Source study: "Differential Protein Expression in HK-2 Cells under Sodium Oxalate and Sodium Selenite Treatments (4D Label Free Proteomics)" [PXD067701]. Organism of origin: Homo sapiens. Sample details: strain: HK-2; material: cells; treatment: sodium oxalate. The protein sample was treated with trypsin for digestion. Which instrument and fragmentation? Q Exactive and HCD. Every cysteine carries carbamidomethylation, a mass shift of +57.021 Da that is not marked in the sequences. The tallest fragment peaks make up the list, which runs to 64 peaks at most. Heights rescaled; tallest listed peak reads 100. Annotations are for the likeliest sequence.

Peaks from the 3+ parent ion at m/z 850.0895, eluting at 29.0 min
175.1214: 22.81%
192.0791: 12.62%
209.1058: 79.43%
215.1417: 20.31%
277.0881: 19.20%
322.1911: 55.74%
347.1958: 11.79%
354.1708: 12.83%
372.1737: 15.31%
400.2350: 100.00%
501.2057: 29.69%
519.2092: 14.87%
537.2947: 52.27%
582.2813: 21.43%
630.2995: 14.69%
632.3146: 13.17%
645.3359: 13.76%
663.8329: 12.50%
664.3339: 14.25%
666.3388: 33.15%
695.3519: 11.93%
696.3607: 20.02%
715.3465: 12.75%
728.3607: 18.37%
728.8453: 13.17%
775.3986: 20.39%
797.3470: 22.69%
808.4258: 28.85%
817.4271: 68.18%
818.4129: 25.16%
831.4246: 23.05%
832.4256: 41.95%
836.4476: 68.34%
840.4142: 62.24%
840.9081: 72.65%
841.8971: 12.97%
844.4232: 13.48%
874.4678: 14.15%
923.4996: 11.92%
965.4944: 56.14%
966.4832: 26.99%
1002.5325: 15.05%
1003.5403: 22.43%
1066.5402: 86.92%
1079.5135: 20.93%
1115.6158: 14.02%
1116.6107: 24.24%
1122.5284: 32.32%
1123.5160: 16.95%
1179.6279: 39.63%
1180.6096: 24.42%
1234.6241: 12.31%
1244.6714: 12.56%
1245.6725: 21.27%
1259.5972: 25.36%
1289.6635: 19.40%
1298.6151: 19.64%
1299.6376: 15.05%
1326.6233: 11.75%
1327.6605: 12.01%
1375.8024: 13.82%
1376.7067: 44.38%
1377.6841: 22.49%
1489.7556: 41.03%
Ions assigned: no assignments
Rank 1: none found